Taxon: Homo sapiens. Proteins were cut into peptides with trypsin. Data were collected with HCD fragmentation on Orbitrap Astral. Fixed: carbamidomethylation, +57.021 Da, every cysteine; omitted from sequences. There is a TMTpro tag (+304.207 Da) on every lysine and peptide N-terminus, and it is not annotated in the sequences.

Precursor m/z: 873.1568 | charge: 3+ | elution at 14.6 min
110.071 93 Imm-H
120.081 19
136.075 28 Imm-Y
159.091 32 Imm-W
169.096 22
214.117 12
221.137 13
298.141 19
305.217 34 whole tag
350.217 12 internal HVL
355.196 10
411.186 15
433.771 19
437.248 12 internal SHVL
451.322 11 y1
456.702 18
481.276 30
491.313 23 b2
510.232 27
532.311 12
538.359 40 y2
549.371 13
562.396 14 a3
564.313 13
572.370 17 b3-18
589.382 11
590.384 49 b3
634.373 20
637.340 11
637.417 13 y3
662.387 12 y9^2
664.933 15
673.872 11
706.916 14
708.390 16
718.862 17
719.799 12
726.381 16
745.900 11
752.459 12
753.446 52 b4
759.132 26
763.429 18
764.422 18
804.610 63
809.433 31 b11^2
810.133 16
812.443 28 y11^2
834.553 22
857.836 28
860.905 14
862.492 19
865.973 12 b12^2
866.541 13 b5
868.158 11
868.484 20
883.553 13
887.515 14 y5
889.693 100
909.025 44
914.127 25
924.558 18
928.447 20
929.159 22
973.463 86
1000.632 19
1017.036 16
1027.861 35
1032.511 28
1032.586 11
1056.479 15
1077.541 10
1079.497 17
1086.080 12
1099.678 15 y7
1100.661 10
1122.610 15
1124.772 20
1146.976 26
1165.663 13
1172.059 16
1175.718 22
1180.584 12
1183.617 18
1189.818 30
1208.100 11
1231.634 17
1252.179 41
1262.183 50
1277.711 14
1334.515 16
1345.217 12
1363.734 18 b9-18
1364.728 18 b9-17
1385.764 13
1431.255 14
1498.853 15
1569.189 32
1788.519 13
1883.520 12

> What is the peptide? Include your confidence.
VSVYLQNWSHVLSYVSK (almost certain, 99%)